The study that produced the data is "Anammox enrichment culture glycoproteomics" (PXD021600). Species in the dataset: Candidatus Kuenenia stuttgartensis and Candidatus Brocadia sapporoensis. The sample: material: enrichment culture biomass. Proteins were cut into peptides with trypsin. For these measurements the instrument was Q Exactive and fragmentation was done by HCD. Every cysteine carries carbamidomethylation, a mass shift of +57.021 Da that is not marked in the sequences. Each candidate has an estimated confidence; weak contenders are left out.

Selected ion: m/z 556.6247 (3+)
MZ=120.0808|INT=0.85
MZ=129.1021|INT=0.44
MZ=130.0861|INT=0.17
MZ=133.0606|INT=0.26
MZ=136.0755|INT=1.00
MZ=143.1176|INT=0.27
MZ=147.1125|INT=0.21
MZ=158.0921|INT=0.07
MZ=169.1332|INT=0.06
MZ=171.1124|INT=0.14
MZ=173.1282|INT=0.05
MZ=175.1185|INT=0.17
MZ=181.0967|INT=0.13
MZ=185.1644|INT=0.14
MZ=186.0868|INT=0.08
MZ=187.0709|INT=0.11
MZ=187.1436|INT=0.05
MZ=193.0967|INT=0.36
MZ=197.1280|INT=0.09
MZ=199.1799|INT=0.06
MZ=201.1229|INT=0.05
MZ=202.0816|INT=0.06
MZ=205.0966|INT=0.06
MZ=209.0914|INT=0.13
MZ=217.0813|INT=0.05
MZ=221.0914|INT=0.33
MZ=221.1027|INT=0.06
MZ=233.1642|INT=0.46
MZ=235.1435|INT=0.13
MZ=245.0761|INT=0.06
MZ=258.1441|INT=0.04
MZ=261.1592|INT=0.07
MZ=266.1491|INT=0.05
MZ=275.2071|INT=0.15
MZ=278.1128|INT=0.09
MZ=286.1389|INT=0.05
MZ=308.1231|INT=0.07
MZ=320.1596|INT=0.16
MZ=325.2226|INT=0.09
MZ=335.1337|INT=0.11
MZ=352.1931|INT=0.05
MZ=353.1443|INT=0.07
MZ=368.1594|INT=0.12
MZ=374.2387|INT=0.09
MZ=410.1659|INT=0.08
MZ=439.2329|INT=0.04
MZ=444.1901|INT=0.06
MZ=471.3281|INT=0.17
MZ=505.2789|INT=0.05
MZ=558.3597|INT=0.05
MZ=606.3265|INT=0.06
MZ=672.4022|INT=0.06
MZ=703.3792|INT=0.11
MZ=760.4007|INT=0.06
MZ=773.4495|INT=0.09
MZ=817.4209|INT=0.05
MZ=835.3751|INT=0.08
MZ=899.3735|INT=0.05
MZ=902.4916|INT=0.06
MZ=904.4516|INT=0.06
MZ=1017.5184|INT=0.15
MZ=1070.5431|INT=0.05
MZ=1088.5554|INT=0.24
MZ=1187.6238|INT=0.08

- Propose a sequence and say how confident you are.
  IFGYVADETNSPVKK - 99%

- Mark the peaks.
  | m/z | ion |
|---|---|
| 120.08 | imm. F |
| 129.10 | y1-H2O |
| 130.09 | y1-NH3 |
| 136.08 | imm. Y |
| 143.12 | int. VA-CO |
| 147.11 | y1 |
| 169.13 | int. PV-CO |
| 171.11 | int. VA |
| 187.07 | int. AD |
| 193.10 | int. GY-CO |
| 197.13 | int. PV |
| 202.08 | int. NS |
| 205.10 | int. FG |
| 217.08 | int. DE-CO |
| 221.09 | int. GY |
| 233.16 | a2 |
| 245.08 | int. DE |
| 261.16 | b2 |
| 275.21 | y2 |
| 286.14 | int. VAD |
| 320.16 | int. GYV |
| 325.22 | int. PVK |
| 368.16 | int. FGY |
| 471.33 | y4 |
| 558.36 | y5 |
| 672.40 | y6 |
| 773.45 | y7 |
| 902.49 | y8 |
| 1017.52 | y9 |
| 1070.54 | y10-H2O |
| 1088.56 | y10 |
| 1187.62 | y11 |

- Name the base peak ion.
  m/z 136.0755 is identified as imm. Y, representing the immonium ion of tyrosine.

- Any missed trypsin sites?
  1 left uncut: after K14.

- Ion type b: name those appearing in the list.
  b2.